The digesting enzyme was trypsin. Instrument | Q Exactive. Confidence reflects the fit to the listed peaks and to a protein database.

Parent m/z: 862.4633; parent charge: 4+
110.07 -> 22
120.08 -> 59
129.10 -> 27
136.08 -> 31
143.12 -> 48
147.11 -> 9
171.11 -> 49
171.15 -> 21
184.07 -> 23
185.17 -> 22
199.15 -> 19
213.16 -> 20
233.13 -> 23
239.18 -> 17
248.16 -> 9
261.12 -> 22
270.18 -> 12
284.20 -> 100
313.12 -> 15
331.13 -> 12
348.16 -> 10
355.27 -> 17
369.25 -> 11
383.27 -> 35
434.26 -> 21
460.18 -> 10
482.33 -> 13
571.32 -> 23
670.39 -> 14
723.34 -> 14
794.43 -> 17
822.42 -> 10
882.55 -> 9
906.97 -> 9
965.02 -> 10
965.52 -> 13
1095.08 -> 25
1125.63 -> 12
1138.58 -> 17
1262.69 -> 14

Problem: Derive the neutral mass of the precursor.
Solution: Using (m/z − 1.00728) × 4, the mass is 3445.824 Da.

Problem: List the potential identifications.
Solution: GILVVVDNTFLSPYVQNPLDHGADIVVHSVTK
Assignment confidence: 0.99
Next best: none in contention

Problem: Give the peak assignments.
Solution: y1 +K (147.11) | y2 +T (248.16) | y4 +SV (434.26) | y5 +H (571.32) | y6 +V (670.39) | y8 +IV (882.55) | y11 +GAD (1125.63) | y12 +H (1262.69) | y15++ +PLD (794.43) | y18++ +VQN (965.02) | y20++ +PY (1095.08) | y21++ +S (1138.58) | b2 +GI (171.11) | b3 +L (284.20) | b4 +V (383.27) | b5 +V (482.33) | y1-H2O (129.10) | y17-NH3++ (906.97) | a2 (143.12) | a4 (355.27) | internal VV-CO (171.15) | internal LV-CO (185.17) | internal VV (199.15) | internal LV (213.16) | internal PY-CO (233.13) | internal PY (261.12) | internal DNT-H2O (313.12) | internal DNT (331.13) | internal SPY (348.16) | Imm-H (110.07) | Imm-F (120.08) | Imm-Y (136.08) | y18++ iso1 (965.52)

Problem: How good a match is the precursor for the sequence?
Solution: Calculated m/z 862.4634 implies an error of -0.1 ppm.